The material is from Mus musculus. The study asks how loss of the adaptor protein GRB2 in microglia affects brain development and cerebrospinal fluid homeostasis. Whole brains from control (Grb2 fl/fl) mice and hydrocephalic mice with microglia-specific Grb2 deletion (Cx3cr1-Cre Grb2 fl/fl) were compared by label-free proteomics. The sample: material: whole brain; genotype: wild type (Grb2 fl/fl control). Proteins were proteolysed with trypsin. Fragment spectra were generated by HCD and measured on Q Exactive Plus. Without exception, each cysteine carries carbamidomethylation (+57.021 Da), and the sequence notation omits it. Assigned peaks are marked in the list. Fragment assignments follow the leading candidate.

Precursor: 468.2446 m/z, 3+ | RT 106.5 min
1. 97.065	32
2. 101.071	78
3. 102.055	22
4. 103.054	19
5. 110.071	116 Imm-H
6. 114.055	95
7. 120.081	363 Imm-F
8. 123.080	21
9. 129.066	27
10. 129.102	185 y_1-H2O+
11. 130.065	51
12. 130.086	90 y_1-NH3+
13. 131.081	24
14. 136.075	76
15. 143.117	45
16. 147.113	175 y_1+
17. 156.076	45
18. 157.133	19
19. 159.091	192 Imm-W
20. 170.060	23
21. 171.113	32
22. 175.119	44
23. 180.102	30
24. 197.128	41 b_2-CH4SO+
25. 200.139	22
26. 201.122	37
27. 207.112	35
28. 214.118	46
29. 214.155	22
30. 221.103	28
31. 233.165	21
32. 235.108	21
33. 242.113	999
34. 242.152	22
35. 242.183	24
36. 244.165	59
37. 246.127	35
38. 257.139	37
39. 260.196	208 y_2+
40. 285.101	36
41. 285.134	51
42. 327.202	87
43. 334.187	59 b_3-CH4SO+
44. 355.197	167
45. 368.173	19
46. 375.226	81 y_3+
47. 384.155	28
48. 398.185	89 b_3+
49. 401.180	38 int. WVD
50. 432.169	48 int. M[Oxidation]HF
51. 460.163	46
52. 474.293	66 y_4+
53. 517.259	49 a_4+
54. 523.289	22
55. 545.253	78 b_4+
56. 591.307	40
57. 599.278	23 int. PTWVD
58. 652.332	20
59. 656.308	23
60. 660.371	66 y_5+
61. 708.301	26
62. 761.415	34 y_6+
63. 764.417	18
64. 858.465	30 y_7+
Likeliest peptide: IM[Oxidation]HFPTWVDLK 0.99
Theoretical neutral mass: 1401.7115 Da
Cleavages seen: 8 of 10
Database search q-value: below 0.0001
Protein: ATP-dependent RNA helicase DDX1 (Ddx1, Q91VR5)
Location: 422-432
Protein's organism: Mus musculus
Residues the ladder does not order: I1-H3